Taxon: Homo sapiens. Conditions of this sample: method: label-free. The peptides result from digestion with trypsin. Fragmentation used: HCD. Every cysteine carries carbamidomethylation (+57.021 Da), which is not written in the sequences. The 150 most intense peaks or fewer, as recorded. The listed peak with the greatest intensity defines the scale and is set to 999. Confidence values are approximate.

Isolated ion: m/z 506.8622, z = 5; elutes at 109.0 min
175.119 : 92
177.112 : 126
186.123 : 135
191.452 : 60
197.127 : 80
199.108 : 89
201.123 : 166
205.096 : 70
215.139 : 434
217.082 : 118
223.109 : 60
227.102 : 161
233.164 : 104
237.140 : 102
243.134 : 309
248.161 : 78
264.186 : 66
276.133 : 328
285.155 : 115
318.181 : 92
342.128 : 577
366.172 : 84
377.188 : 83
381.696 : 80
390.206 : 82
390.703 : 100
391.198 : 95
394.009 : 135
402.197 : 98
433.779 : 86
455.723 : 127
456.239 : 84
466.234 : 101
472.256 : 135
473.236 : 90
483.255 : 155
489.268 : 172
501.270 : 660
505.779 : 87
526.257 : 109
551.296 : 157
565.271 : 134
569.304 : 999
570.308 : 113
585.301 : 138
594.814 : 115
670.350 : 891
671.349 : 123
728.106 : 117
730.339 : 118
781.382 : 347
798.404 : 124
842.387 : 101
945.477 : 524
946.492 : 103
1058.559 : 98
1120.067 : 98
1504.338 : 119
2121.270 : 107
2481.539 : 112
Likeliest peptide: GKSEVPEDLAGFIELFQTPSHTK
Confidence in the match: high
Other candidates: -
Mods: none | Precursor mass error: -0.2 ppm | Explained intensity: 69% | Bond coverage: 11 of 22 | Protein match: Proliferation marker protein Ki-67 (MKI67, P46013) | Taxon: Homo sapiens
Explained peaks:
y5: 569.304
y6: 670.350
b5: 501.270
internal PED: 342.128
y8: 945.477
internal IE-28: 215.139
y7-17: 781.382
internal FQ: 276.133
internal IE: 243.134
internal PE: 227.102
y5-18: 551.296
y12^3+: 483.255
y10-18^2+: 585.301
b2: 186.123
y7: 798.404
y6 M+1: 671.349
internal SE: 217.082
y5^2+: 285.155
y5 M+1: 570.308
b8: 842.387
y7-18^2+: 390.703
b4: 402.197
y9: 1058.559
y7-17^2+: 391.198
internal GFI: 318.181
internal TP: 199.108
internal VP: 197.127
y2: 248.161
internal GF: 205.096